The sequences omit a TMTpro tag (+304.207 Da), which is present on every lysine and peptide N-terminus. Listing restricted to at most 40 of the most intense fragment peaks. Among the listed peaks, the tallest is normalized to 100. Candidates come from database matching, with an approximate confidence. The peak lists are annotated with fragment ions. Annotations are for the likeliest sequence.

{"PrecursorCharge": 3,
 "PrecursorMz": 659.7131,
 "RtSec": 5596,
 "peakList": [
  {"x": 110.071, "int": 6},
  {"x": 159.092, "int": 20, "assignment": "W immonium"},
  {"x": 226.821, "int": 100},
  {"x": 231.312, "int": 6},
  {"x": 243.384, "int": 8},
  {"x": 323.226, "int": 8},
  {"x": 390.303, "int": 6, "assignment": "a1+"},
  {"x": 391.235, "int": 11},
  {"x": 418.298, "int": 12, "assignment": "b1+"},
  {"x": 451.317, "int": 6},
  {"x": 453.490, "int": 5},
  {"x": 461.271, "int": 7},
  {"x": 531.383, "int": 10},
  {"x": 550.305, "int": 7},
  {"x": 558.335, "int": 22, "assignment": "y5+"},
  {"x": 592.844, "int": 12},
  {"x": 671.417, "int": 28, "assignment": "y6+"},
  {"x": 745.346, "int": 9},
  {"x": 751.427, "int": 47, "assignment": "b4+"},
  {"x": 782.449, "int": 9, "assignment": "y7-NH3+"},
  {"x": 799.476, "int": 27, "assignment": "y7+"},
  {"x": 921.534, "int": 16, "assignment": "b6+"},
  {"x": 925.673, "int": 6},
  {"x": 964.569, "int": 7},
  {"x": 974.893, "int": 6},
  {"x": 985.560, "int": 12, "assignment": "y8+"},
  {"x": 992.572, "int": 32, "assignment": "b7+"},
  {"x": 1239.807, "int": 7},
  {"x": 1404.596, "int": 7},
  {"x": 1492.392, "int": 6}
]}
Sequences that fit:
  IFADLGAWQIAQLAR (confidence 0.99)
PTMs: only the fixed ones; Formula: C86[13C]7H146N22[15N]2O23; Monoisotopic mass: 1976.1168 Da; Precursor error: +0.3 ppm; Intensity explained: 50%; Bond coverage: 7 of 14; Observed mass: 1976.117 Da; Order not shown by the fragments: F2-D4, L5-G6, A11-R15

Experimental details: The digesting enzyme was trypsin. MS/MS acquired on Orbitrap Fusion Lumos.